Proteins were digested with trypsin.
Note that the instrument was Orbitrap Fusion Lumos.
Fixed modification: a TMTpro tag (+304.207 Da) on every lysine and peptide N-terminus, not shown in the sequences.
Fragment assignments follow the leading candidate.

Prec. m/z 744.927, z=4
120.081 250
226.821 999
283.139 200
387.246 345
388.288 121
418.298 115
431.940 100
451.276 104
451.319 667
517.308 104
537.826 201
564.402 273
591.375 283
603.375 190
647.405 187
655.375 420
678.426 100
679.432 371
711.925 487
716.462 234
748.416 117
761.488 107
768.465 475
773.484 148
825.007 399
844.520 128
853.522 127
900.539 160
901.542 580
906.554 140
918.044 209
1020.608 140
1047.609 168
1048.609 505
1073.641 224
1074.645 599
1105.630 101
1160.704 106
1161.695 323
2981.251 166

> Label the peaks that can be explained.
ion	m/z
y1	451.319
y3	655.375
y4	768.465
b4	748.416
b6^2	647.405
b7^2	711.925
b9^2	825.007
b10^2	853.522
b11^2	918.044
y5-64	761.488
b10-18^2	844.520
a3	591.375

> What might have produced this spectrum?
SLNEIKEILGEM(ox)GLGLGM(ox)K (prob. 0.98)
Further peaks fit a co-eluting peptide: IQGIGAGFIPANLDLK, 3+, precursor 745.78. Ions: y2 564.402, b3 603.375, y3 679.432, b4 716.462, b5 773.484, b7 901.542, y5 906.554, b8 1048.609, y7 1074.645, b9 1161.695